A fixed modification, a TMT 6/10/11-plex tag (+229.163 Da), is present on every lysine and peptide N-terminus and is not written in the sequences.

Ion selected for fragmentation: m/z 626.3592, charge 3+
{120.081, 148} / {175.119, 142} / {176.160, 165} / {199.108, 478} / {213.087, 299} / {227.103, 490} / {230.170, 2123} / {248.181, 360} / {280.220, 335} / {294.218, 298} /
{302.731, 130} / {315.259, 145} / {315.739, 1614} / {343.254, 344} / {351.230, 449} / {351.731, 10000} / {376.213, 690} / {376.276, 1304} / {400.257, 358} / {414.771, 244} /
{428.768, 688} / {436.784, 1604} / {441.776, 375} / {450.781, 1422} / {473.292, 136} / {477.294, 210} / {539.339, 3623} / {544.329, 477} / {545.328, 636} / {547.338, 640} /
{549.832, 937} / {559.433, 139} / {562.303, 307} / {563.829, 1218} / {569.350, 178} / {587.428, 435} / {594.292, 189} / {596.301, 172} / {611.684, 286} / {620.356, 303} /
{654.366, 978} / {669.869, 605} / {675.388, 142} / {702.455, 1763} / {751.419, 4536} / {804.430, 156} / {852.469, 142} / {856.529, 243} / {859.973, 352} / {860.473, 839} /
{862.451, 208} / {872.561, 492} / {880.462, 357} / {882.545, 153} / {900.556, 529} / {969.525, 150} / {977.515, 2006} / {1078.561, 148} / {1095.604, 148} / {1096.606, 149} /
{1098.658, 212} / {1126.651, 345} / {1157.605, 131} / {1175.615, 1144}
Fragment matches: b2++ = 351.731; y4 = 751.419; y2 = 539.339; tag ion = 230.170; y6 = 977.515; b2 = 702.455; b4++ = 450.781; y1 = 376.276; b6++ = 563.829; y8 = 1175.615; y3 = 654.366; y4++ = 376.213; b8++ = 669.869; b4 = 900.556; a4 = 872.561; int(PE) = 227.103; int(PT) = 199.108; b1 = 587.428; b4-H2O++ = 441.776; b3++ = 400.257; y5 = 880.462; b6 = 1126.651; p-H2O+++ = 620.356; int(DP) = 213.087; b1++ = 294.218; a6 = 1098.658; y5-H2O = 862.451; b4-H2O = 882.545; y7 = 1078.561; a1 = 559.433; y8-H2O = 1157.605
Suggested sequence: KDPTPEPDYK, 99%
Formula: C77[13C]12H140N15[15N]3O25
Calculated monoisotopic mass: 1876.0551 Da
Share of listed intensity explained: 74%
Organism: Drosophila melanogaster
Neutral mass: 1876.056 Da
Stretches of unproven order: none

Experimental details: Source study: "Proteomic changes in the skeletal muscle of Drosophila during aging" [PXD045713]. The sample comes from Drosophila melanogaster. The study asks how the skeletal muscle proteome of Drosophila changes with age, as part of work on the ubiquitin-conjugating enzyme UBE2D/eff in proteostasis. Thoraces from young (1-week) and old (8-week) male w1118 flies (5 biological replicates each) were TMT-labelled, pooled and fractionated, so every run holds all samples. The sample: run type: fraction series; strain: w1118; material: thorax (skeletal muscle), male; mixed conditions: age 1 week and 8 weeks; fraction: 12. The proteins were cleaved with trypsin. Mass spectrometer: Orbitrap Fusion. Fragmentation method: HCD.